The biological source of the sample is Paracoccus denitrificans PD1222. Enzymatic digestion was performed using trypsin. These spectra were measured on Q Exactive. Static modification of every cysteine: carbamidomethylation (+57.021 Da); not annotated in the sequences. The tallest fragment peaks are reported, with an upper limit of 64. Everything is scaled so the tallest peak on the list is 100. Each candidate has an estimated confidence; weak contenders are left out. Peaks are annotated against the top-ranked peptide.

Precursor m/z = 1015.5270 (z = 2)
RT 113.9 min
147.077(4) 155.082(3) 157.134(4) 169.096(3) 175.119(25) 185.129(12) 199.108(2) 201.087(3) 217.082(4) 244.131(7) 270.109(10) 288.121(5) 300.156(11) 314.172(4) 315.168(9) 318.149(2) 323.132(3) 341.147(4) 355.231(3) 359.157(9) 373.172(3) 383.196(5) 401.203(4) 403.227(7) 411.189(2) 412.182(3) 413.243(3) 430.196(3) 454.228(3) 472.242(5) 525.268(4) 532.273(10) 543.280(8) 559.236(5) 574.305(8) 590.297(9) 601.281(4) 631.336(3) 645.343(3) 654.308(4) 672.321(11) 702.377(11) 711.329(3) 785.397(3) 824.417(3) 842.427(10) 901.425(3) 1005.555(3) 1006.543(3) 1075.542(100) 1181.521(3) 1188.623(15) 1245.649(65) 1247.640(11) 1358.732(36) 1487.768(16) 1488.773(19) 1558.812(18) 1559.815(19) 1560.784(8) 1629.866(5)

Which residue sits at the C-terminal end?
R = arginine.

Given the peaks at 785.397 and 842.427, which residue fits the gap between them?
Between the peaks lies a gap of 57.030, matching glycine (G), for which the residue mass is 57.021.

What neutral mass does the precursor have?
2029.039 Da = 2 × (m/z − 1.00728).

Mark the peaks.
175.119 → y1 +R
403.227 → y3 +LD
532.273 → y4 +E
631.336 → y5 +V
702.377 → y6 +A
1075.542 → y9 +PFE
1188.623 → y10 +L
1245.649 → y11 +G
1358.732 → y12 +L
1487.768 → y13 +E
1558.812 → y14 +A
1629.866 → y15 +A
185.129 → b2 +LA
300.156 → b3 +D
401.203 → b4 +T
472.242 → b5 +A
543.280 → b6 +A
672.321 → b7 +E
785.397 → b8 +L
842.427 → b9 +G
383.196 → b4-H2O
454.228 → b5-H2O
525.268 → b6-H2O
654.308 → b7-H2O
824.417 → b9-H2O
157.134 → a2
201.087 → internal AE
217.082 → internal DT
244.131 → internal TAA
270.109 → internal ADT-H2O
288.121 → internal ADT
314.172 → internal AEL
359.157 → internal ADTA
373.172 → internal TAAE
413.243 → internal ELGL
1488.773 → y13+i
1559.815 → y14+i

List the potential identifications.
LADTAAELGLPFEAVELDR
Confidence in the match: confident
Other contenders: none

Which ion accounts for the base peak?
The peak at m/z 1075.542 is assigned to y9, which represents the last 9 residues (PFEAVELDR), charge 1+.